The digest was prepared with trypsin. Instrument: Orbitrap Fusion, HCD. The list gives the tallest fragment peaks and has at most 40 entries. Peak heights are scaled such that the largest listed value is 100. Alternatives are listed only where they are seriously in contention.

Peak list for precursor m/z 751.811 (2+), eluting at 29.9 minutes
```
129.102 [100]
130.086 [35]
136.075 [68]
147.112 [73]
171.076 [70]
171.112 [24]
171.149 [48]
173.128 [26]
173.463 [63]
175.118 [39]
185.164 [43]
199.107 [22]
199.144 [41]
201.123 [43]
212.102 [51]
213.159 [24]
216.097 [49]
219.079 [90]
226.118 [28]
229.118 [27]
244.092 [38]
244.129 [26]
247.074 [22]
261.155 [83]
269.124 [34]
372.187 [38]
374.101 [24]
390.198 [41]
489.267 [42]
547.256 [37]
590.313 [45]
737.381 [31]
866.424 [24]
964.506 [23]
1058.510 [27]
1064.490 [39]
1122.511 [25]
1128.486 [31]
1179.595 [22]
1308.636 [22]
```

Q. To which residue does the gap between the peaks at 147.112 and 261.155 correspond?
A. Here the gap is 114.043, a match for asparagine (N) with its residue mass of 114.043.

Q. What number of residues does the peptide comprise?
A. The peptide has 12 residues.

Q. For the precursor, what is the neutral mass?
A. 1501.607 Da, which is the difference m/z − 1.00728 multiplied by 2.

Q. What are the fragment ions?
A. y1-H2O 129.102, a2 219.079, y2 261.155, y1 147.112, y5 590.313, y4 489.267, y3 390.198, y9-CH4SO 1064.490, y3-H2O 372.187, y1-NH3 130.086, y6 737.381, y9 1128.486, y2-NH3 244.129, y7 866.424, b2 247.074

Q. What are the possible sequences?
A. DMQDM(+15.99)EFTVENK (confidence 0.99)